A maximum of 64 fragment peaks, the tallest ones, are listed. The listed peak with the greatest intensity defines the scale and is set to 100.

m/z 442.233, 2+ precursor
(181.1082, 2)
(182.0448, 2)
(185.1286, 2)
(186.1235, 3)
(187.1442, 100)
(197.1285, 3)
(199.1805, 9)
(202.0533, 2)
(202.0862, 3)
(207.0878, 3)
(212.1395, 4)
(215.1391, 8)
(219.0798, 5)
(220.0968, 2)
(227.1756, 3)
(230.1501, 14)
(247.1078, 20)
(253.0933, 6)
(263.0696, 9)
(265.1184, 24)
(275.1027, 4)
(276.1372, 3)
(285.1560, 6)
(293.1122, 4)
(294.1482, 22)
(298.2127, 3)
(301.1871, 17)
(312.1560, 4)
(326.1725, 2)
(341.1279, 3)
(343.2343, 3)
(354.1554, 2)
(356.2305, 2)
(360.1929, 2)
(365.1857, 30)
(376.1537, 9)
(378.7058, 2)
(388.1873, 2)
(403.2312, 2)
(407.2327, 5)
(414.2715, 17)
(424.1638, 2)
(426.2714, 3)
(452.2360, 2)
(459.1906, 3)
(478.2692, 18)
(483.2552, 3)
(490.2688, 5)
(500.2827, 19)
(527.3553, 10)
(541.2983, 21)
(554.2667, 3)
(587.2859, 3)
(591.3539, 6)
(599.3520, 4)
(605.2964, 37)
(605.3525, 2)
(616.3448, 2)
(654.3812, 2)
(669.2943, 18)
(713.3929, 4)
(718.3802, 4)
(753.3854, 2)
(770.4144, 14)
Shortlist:
* EYLIAM[Oxidation]K (confidence 99%)
Modifications: oxidation on M6 | Matched intensity: 31% | Bonds covered: 4 of 6 | From protein: Sel1 repeat family protein (CT0958, Q8KDT6) | Precursor neutral mass: 882.451 Da
Interpreted peaks:
(181.1082, 2) = none
(182.0448, 2) = none
(185.1286, 2) = none
(186.1235, 3) = none
(187.1442, 100) = none
(197.1285, 3) = none
(199.1805, 9) = none
(202.0533, 2) = none
(202.0862, 3) = none
(207.0878, 3) = none
(212.1395, 4) = none
(215.1391, 8) = none
(219.0798, 5) = none
(220.0968, 2) = none
(227.1756, 3) = none
(230.1501, 14) = y2-CH4SO
(247.1078, 20) = none
(253.0933, 6) = none
(263.0696, 9) = none
(265.1184, 24) = a2
(275.1027, 4) = b2-H2O
(276.1372, 3) = y2-H2O
(285.1560, 6) = none
(293.1122, 4) = b2
(294.1482, 22) = y2
(298.2127, 3) = none
(301.1871, 17) = y3-CH4SO
(312.1560, 4) = none
(326.1725, 2) = none
(341.1279, 3) = none
(343.2343, 3) = none
(354.1554, 2) = none
(356.2305, 2) = none
(360.1929, 2) = none
(365.1857, 30) = y3
(376.1537, 9) = none
(378.7058, 2) = none
(388.1873, 2) = b3-H2O
(403.2312, 2) = none
(407.2327, 5) = none
(414.2715, 17) = y4-CH4SO
(424.1638, 2) = none
(426.2714, 3) = none
(452.2360, 2) = none
(459.1906, 3) = none
(478.2692, 18) = y4
(483.2552, 3) = none
(490.2688, 5) = none
(500.2827, 19) = none
(527.3553, 10) = y5-CH4SO
(541.2983, 21) = none
(554.2667, 3) = none
(587.2859, 3) = none
(591.3539, 6) = y5
(599.3520, 4) = none
(605.2964, 37) = none
(605.3525, 2) = none
(616.3448, 2) = none
(654.3812, 2) = none
(669.2943, 18) = none
(713.3929, 4) = none
(718.3802, 4) = none
(753.3854, 2) = none
(770.4144, 14) = none

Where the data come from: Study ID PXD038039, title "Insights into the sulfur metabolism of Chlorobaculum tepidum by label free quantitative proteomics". Organism(s): Chlorobaculum tepidum TLS. The sample: material: whole cell lysate; time: 20 hours post incubation. The sample was digested using trypsin. The fragmentation method was HCD.